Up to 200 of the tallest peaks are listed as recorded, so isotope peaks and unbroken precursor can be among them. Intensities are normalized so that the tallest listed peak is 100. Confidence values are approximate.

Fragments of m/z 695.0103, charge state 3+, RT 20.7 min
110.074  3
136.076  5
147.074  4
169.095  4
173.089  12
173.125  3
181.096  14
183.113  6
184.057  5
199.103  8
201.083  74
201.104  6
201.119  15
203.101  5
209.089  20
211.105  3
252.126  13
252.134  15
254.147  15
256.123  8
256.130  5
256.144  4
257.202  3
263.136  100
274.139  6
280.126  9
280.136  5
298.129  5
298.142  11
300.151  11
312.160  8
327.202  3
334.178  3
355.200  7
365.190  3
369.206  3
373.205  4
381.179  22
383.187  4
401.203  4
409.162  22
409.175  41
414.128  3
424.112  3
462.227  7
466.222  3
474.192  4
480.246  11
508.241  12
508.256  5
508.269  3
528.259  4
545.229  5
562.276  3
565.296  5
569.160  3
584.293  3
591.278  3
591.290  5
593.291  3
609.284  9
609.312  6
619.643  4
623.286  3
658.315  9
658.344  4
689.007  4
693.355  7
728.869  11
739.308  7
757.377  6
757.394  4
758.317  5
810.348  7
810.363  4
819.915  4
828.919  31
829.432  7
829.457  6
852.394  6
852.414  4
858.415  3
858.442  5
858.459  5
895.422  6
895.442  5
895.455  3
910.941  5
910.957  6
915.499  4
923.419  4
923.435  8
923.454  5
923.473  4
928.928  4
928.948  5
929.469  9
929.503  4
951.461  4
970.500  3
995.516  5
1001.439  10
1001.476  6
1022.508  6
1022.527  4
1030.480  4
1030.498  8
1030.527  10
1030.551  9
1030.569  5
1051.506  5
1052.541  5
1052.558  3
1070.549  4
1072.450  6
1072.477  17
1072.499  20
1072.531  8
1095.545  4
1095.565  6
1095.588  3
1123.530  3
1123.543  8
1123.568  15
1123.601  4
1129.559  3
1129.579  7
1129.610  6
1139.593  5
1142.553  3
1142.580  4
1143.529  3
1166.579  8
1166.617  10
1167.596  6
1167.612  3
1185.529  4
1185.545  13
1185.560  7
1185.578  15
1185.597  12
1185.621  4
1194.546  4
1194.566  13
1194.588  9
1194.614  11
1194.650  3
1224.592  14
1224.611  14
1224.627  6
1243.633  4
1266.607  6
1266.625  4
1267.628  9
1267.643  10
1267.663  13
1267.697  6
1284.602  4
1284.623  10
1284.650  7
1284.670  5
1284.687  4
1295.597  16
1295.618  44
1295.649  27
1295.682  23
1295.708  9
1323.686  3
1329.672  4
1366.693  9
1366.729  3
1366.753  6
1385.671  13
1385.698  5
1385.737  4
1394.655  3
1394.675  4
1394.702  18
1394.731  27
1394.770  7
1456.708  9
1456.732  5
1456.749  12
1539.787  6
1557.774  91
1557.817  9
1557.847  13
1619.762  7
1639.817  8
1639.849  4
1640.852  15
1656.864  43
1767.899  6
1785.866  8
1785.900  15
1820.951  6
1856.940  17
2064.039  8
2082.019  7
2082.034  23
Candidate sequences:
1. EPAEVTATVLASRDDHGAPF, probability 99%
Modifications: none | Formula: C90H139N25O32 | Calculated mass: 2082.0018 Da | Mass error: +3.5 ppm | Bond coverage: 14 of 19 | Protein match: Intercellular adhesion molecule 3 (ICAM3, P32942) | Precursor neutral mass: 2082.009 Da
Ions assigned: a_2 at 199.10; b_2-H2O at 209.09; internal TAT-H2O at 256.13; y_2 at 263.14; internal TAT at 274.14; b_3-H2O at 280.13; b_3 at 298.14; internal AEV at 300.15; y_3 at 334.18; internal VTAT at 373.21; internal AEVT at 401.20; b_4-H2O at 409.18; internal SRDD at 474.19; b_5-H2O at 508.24; y_5 at 528.26; y_11-H2O^2+ at 584.29; y_11^2+ at 593.29; b_6-H2O at 609.28; y_18^3+ at 619.64; precursor-H2O^3+ at 689.01; y_13^2+ at 693.36; y_14^2+ at 728.87; y_7 at 758.32; y_16-H2O^2+ at 819.92; y_16^2+ at 828.92; y_16^2+ iso1 at 829.43; b_18^2+ at 910.94; y_18^2+ at 928.95; y_9 at 1001.44; y_10 at 1072.48; y_11 at 1185.56; y_12-H2O at 1266.63; y_12-NH3 at 1267.63; y_12 at 1284.62; y_13 at 1385.67; y_14 at 1456.71; y_15-H2O at 1539.79; y_15 at 1557.77; y_16-NH3 at 1639.82; y_16 at 1656.86; y_17-H2O at 1767.90; y_17 at 1785.87; y_18 at 1856.94

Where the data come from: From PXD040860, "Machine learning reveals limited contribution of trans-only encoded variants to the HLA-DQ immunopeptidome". Sample: Homo sapiens. Experimental condition: run type: fraction series; strain: IHW09060; material: HLA-homozygous B lymphoblastoid cells; medium: RPMI with 15% fetal bovine serum and sodium pyruvate; extract: HLA-DQ-bound peptides (SPVL3 antibody affinity eluate); fraction: RP-HPLC fraction 22. Protease digestion: not performed. MS instrument: TripleTOF 5600.